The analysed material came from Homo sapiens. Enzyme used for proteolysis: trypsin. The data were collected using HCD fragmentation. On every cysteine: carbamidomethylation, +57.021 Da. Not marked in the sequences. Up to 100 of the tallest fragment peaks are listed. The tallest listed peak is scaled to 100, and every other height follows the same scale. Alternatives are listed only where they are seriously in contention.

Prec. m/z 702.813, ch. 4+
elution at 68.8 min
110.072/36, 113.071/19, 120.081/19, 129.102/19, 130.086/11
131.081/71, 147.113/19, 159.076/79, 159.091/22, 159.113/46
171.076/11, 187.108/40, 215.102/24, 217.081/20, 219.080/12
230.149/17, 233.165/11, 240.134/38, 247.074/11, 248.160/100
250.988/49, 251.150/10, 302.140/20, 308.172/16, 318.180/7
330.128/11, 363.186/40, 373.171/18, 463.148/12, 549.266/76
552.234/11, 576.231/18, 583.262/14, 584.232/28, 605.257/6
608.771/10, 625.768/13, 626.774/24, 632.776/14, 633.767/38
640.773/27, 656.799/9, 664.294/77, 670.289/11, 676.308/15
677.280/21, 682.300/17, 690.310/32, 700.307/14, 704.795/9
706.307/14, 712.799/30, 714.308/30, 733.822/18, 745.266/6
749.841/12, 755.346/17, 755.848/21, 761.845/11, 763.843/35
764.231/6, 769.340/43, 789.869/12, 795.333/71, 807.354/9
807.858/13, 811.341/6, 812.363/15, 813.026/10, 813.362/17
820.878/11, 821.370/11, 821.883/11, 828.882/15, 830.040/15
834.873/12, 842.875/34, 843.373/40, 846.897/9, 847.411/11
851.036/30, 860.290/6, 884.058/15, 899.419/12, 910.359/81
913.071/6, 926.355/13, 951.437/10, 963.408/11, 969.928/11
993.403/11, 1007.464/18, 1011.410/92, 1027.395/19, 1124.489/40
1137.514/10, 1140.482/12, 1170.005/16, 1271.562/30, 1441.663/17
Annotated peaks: H immonium 110.07; F immonium 120.08; y1-18 129.10; y1-17 130.09; a2 131.08; y1 147.11; b2 159.08; W immonium 159.09; int. SV-28 159.11; int. SV 187.11; int. VD 215.10; int. TD 217.08; int. DM-28 219.08; a3 230.15; b3-18 240.13; int. DM 247.07; y2 248.16; int. LH 251.15; int. LHG 308.17; int. GLF 318.18; int. DVD 330.13; y3 363.19; b4 373.17; int. TDMD 463.15; y4 549.27; y5 664.29; b13^2 712.80; b14^2 769.34; y13^2 789.87; y6 795.33; b15^2 842.88; b15^2+i 843.37; y21^3 851.04; y22^3 884.06; b16^2 899.42; y7 910.36; y23^3 913.07; y8-18 993.40; b18^2 1007.46; y8 1011.41; y9 1124.49; y10 1271.56; y12 1441.66
Potential peptides:
  ASVDVDMHM[+15.9949]DLHGLFITDMDWDTK (possible)
  ASVDVDM[+15.9949]HMDLHGLFITDMDWDTK (possible)
Localization is not certain.